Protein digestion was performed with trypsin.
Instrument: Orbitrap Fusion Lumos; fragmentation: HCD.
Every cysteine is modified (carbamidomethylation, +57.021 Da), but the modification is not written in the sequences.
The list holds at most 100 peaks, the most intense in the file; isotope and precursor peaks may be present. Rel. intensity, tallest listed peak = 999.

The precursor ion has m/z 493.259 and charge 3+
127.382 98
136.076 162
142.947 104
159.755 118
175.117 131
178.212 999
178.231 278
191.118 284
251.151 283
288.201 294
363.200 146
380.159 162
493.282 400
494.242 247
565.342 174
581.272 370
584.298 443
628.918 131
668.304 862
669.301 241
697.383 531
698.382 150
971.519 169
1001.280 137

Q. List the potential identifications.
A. HLWFLISSMSTR, 0.99

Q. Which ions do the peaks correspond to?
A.
175.117: y1
363.200: y3
581.272: y5
668.304: y6
251.151: b2
584.298: b4
697.383: b5
669.301: y6 isotope
698.382: b5 isotope

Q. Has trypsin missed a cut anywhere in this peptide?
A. None present.

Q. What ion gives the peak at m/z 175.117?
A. What appears at m/z 175.117 is y1, namely the last residue (R), charge 1+.

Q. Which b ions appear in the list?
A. b2, b4 and b5.

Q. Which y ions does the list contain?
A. y1, y3, y5 and y6.